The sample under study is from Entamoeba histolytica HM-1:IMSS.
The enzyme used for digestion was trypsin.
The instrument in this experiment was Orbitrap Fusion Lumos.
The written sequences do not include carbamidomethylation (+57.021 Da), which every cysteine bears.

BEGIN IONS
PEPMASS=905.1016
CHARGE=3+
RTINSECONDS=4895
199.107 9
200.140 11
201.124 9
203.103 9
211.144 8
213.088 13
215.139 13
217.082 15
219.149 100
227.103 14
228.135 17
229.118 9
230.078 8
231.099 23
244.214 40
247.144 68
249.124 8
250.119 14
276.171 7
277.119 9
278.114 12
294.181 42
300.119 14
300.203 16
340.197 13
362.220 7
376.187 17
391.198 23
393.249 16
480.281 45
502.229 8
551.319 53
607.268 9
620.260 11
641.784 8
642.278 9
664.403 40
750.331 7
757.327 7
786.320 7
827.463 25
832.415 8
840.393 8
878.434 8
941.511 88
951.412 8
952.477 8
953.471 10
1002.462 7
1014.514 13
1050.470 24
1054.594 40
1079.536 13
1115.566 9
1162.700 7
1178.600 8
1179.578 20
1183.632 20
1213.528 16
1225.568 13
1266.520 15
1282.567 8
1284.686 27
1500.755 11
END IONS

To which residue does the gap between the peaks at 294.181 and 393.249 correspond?
The interval measures 99.068 and matches valine (V), residue mass 99.068.

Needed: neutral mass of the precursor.
2712.283 Da, i.e. (m/z − 1.00728) × 3.

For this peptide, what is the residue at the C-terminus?
Lysine (K).

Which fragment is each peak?
294.181 (y2 +FK), 393.249 (y3 +V), 480.281 (y4 +S), 551.319 (y5 +A), 664.403 (y6 +I), 827.463 (y7 +Y), 941.511 (y8 +N), 1054.594 (y9 +I), 1183.632 (y10 +E), 1284.686 (y11 +T), 1500.755 (y13 +SE), 832.415 (y14^2 +Y), 247.144 (b2 +VF), 376.187 (b3 +E), 620.260 (b5 +ED), 1050.470 (b9), 1213.528 (b10 +Y), 607.268 (b10^2), 276.171 (y2-H2O), 1225.568 (y21-NH3^2), 1282.567 (b11-H2O), 641.784 (b11-H2O^2), 642.278 (b11-NH3^2), 757.327 (b13-NH3^2), 219.149 (a2), 200.140 (internal IN-CO), 203.103 (internal ET-CO), 213.088 (internal ET-H2O), 217.082 (internal SE), 228.135 (internal IN), 231.099 (internal ET), 249.124 (internal FE-CO), 250.119 (internal NY-CO), 277.119 (internal FE), 278.114 (internal NY), 391.198 (internal INY)

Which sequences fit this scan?
- VFEEDKTSNYSETEINYIASVFK | high, 99%

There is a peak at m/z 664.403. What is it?
m/z 664.403: y6, the last 6 residues (IASVFK), charge 1+.

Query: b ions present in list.
b2, b3, b5, b9 and b10.

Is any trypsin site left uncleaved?
The number of missed sites is 1: after K6.

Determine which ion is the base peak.
m/z 219.149 represents a2, namely the first 2 residues (VF), charge 1+, minus CO.